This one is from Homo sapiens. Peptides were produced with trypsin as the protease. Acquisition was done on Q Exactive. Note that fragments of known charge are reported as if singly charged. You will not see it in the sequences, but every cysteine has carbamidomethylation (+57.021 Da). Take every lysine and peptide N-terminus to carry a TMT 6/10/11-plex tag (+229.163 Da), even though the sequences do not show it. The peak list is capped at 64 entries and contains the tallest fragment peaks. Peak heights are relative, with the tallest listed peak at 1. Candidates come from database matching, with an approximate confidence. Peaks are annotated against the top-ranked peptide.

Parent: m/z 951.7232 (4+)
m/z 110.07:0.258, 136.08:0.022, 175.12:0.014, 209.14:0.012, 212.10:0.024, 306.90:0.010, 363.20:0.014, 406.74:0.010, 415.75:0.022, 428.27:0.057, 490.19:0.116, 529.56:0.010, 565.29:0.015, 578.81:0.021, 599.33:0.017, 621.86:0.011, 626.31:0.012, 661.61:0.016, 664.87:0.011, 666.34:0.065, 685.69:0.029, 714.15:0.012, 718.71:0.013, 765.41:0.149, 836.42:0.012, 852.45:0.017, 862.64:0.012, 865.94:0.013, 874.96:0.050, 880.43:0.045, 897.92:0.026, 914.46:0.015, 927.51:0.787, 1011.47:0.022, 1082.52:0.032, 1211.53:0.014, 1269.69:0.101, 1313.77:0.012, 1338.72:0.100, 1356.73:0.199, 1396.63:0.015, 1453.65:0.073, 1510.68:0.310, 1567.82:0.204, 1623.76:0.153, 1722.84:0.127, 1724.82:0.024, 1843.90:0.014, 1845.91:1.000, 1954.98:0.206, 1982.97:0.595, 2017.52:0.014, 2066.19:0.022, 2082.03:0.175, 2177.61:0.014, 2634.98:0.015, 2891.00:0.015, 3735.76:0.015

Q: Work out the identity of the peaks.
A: 175.12: y1+ | 363.20: y3+ | 565.29: y5+ | 666.34: y6+ | 765.41: y7+ | 880.43: y8+ | 1011.47: y9+ | 1082.52: y10+ | 1396.63: y13+ | 1453.65: y14+ | 1510.68: y15+ | 1623.76: y16+ | 1722.84: y17+ | 406.74: b5++ | 927.51: b6+ | 578.81: b9++ | 1269.69: b10+ | 1356.73: b11+ | 1567.82: b13+ | 865.94: b14++ | 1845.91: b15+ | 1982.97: b16+ | 2082.03: b17+ | 599.33: b3-NH3+ | 1338.72: b11-H2O+ | 914.46: b15-H2O++ | 1954.98: a16+ | 212.10: internal-PN | 490.19: internal-PNYD | 110.07: imm(H) | 136.08: imm(Y)

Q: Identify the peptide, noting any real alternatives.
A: TERPVN[Deamidated]SAALSPNYDHVVLGGGQEAMDVTTTSTR
How sure: 98%
Runners-up: none found

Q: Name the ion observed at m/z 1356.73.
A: The peak at m/z 1356.73 is b11+: the first 11 residues (TERPVNSAALS), charge 1+.

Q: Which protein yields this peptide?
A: Eukaryotic translation initiation factor 3 subunit I (EIF3I, Q13347), residues 228 to 261.

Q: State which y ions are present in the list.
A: y1, y3, y5, y6, y7, y8, y9, y10, y13, y14, y15, y16 and y17.